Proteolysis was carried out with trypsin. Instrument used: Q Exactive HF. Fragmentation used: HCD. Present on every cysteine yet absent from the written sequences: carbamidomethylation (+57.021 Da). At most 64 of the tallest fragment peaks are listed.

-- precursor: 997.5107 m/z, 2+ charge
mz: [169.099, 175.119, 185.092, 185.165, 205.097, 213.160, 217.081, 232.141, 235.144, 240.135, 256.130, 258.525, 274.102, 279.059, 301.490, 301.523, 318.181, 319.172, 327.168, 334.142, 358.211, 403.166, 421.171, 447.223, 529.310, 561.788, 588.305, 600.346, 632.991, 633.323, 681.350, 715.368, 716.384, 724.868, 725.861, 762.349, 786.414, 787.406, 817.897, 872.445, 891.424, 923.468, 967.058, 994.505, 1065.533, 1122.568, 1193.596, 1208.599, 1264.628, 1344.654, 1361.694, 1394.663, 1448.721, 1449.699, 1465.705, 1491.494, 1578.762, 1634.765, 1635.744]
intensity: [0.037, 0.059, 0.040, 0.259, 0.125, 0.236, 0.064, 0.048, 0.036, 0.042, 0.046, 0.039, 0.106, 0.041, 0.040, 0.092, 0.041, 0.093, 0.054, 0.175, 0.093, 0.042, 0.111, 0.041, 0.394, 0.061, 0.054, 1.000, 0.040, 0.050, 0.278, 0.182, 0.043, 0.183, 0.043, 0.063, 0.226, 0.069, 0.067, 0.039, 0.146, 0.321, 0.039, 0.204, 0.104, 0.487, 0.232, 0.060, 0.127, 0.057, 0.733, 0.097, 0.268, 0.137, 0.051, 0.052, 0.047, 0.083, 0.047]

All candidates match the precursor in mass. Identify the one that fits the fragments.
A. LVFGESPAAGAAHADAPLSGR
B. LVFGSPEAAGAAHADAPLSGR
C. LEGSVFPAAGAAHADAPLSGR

Which one? A, LVFGESPAAGAAHADAPLSGR. Per candidate, the matched b and y ions number 27 for A, 22 for B and 21 for C.

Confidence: confident
What each peak is:
mz,ion
169.099,internal PA
175.119,y1
185.092,internal SP
185.165,a2
205.097,internal FG
213.160,b2
217.081,internal ES
232.141,y2
240.135,internal PAA
256.130,internal SPA
274.102,internal GES
319.172,y3
327.168,internal SPAA
334.142,internal FGE
421.171,internal FGES
529.310,y5
561.788,y12(2+)
588.305,y13-H2O(2+)
600.346,y6
633.323,b6
681.350,y15(2+)
715.368,y7
724.868,y16(2+)
786.414,y8
817.897,y18(2+)
872.445,b9
891.424,y19(2+)
923.468,y9
994.505,y10
1065.533,y11
1122.568,y12
1193.596,y13
1208.599,b13
1264.628,y14
1344.654,y15-NH3
1361.694,y15
1394.663,b15
1448.721,y16
1465.705,b16
1634.765,y18